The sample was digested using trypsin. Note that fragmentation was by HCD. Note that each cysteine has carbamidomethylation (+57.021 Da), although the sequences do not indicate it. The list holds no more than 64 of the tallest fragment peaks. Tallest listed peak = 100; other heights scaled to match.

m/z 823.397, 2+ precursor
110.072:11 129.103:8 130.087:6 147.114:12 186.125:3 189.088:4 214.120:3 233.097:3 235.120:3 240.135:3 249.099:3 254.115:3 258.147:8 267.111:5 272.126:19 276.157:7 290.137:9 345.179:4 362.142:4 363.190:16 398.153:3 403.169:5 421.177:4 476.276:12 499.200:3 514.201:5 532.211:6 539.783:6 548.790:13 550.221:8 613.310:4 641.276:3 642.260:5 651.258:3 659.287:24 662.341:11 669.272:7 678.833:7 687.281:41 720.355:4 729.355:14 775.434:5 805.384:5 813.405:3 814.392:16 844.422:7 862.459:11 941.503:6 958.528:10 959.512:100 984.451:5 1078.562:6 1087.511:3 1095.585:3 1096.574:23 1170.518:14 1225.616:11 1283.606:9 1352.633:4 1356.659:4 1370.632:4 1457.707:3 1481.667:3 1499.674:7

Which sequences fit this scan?
#1 STTMEHPSLGQ[+0.9840]LSEK, 0.99

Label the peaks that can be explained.
959.512 = y9, 687.281 = b6, 659.287 = a6, 1096.574 = y10, 272.126 = b3-H2O, 814.392 = p-H2O++, 363.190 = y3, 1170.518 = b11, 729.355 = y13++, 548.790 = y10++, 476.276 = y4, 147.114 = y1, 1225.616 = y11, 110.072 = immonium H, 862.459 = y8, 662.341 = y6, 290.137 = b3, 1283.606 = b12, 258.147 = y2-H2O, 129.103 = y1-H2O, 550.221 = b5, 276.157 = y2, 669.272 = b6-H2O, 678.833 = y12++, 1499.674 = b14, 532.211 = b5-H2O, 941.503 = y9-H2O, 130.087 = y1-NH3, 1078.562 = y10-H2O, 539.783 = y10-H2O++, 267.111 = int. EH, 403.169 = b4-H2O, 984.451 = b9, 421.177 = b4, 720.355 = y13-H2O++, 1352.633 = b13-H2O, 345.179 = y3-H2O, 613.310 = y11++, 1356.659 = y12, 1370.632 = b13, 362.142 = int. TME, 189.088 = b2, 398.153 = int. MEH, 235.120 = int. HP, 1457.707 = y13, 499.200 = int. TMEH, 1481.667 = b14-H2O, 249.099 = int. EH-H2O, 233.097 = int. TM

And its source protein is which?
Integrin beta-8 (ITGB8, P26012), residues 317 to 331.

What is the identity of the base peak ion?
m/z 959.512 is y9: the last 9 residues (PSLGQLSEK), charge 1+.

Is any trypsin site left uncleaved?
There are none.